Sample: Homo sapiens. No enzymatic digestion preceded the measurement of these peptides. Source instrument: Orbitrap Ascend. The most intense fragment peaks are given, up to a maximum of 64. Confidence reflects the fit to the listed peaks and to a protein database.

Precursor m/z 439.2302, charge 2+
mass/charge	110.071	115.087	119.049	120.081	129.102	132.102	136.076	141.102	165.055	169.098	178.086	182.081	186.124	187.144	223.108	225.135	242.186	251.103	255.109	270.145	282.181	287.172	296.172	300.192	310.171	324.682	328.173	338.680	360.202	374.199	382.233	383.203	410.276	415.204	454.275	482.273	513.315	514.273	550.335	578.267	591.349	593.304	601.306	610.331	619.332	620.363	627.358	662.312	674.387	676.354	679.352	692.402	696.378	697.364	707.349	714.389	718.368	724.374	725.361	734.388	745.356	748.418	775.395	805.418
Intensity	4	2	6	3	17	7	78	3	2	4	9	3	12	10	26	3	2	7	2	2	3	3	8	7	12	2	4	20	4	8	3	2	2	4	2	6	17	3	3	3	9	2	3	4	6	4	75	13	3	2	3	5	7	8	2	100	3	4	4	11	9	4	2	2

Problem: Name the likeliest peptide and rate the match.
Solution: YSNGRPAL
Est. probability: 99%

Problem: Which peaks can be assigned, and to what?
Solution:
132.102,y1
136.076,imm Y
141.102,int. PA-CO
169.098,int. PA
223.108,a2
251.103,b2
282.181,y3-H2O
300.192,y3
328.173,int. NGR
415.204,int. SNGR
513.315,y5
578.267,b5
610.331,y6-NH3
627.358,y6
696.378,y7-H2O
697.364,y7-NH3
714.389,y7

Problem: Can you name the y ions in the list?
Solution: y1, y3, y5, y6 and y7.

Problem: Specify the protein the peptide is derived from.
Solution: 6-phosphofructo-2-kinase/fructose-2,6-bisphosphatase 4 (PFKFB4, Q16877), residues 19 to 26.